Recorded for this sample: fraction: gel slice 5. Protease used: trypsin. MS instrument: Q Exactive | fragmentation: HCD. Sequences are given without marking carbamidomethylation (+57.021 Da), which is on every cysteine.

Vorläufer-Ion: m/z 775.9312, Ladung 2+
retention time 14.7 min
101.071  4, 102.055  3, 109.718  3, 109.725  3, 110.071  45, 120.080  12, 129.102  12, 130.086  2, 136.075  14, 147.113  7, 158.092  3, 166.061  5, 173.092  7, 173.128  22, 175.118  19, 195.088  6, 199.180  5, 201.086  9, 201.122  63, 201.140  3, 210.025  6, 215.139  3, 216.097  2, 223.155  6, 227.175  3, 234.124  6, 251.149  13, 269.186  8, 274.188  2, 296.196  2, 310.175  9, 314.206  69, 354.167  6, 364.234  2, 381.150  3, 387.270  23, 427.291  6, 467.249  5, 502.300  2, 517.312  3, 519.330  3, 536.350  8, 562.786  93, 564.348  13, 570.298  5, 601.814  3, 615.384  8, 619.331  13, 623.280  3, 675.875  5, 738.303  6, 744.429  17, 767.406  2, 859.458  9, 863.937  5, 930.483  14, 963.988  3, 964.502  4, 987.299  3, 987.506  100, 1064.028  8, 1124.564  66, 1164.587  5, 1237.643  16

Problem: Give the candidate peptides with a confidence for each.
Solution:
- SLIIHGADEIDIVR, 99%

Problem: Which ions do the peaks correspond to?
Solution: {"imm E": 102.055, "imm H": 110.071, "y_1-NH3": 158.092, "a_2": 173.128, "y_1": 175.118, "HG internal": 195.088, "LI-CO internal": 199.180, "b_2": 201.122, "IH-CO internal": 223.155, "LI internal": 227.175, "IH internal": 251.149, "y_2": 274.188, "b_3-H2O": 296.196, "b_3": 314.206, "IIH internal": 364.234, "HGAD internal": 381.150, "y_3": 387.270, "b_4": 427.291, "y_4": 502.300, "a_5": 536.350, "y_10++": 562.786, "b_5": 564.348, "y_5": 615.384, "y_11++": 619.331, "y_12++": 675.875, "y_6": 744.429, "p-NH3++": 767.406, "y_7": 859.458, "y_8": 930.483, "y_9": 987.506, "y_10": 1124.564, "b_11": 1164.587, "y_11": 1237.643}

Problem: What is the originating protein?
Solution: Glutamate dehydrogenase, mitochondrial (gluD, Q54KB7, Dictyostelium discoideum), residues 440 to 453.

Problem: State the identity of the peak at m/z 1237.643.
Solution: m/z 1237.643 corresponds to y_11, i.e. the last 11 residues (IHGADEIDIVR), charge 1+.